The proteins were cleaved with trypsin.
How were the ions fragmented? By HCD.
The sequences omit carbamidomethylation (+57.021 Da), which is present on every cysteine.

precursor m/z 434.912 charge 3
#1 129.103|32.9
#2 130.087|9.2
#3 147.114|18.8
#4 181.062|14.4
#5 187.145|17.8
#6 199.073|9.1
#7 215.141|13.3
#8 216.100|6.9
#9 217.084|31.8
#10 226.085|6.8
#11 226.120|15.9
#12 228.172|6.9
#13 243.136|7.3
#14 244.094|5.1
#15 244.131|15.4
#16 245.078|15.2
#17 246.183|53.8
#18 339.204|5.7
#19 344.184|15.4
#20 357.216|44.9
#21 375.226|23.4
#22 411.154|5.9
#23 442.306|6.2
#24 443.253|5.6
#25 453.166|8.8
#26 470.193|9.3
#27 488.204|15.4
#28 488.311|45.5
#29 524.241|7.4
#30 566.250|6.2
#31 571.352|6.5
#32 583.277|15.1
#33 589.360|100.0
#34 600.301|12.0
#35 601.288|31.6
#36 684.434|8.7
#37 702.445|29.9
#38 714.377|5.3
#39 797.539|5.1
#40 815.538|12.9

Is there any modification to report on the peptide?
Yes, the peptide has deamidation on N1.

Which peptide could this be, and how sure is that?
#1 N(deam)EDKILTIEVK	99%

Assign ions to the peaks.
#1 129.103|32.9 [y1-H2O]
#2 130.087|9.2 [y1-NH3]
#3 147.114|18.8 [y1]
#4 181.062|14.4 [?]
#5 187.145|17.8 [internal-LT-CO]
#6 199.073|9.1 [?]
#7 215.141|13.3 [internal-LT]
#8 216.100|6.9 [?]
#9 217.084|31.8 [a2]
#10 226.085|6.8 [?]
#11 226.120|15.9 [?]
#12 228.172|6.9 [y2-H2O]
#13 243.136|7.3 [internal-IE]
#14 244.094|5.1 [?]
#15 244.131|15.4 [internal-DK]
#16 245.078|15.2 [b2]
#17 246.183|53.8 [y2]
#18 339.204|5.7 [?]
#19 344.184|15.4 [internal-TIE]
#20 357.216|44.9 [y3-H2O]
#21 375.226|23.4 [y3]
#22 411.154|5.9 [?]
#23 442.306|6.2 [?]
#24 443.253|5.6 [internal-TIEV]
#25 453.166|8.8 [?]
#26 470.193|9.3 [b4-H2O]
#27 488.204|15.4 [b4]
#28 488.311|45.5 [y4]
#29 524.241|7.4 [?]
#30 566.250|6.2 [?]
#31 571.352|6.5 [y5-H2O]
#32 583.277|15.1 [b5-H2O]
#33 589.360|100.0 [y5]
#34 600.301|12.0 [?]
#35 601.288|31.6 [b5]
#36 684.434|8.7 [y6-H2O]
#37 702.445|29.9 [y6]
#38 714.377|5.3 [b6]
#39 797.539|5.1 [?]
#40 815.538|12.9 [?]

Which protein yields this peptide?
DnaJ homolog subfamily B member 1 (DNAJB1, P25685), residues 199 to 209.

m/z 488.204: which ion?
You are looking at b4 at m/z 488.204, which corresponds to the first 4 residues (NEDK), charge 1+.

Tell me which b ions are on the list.
b2, b4, b5 and b6.

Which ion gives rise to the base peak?
That's y5 at m/z 589.360, in other words the last 5 residues (TIEVK), charge 1+.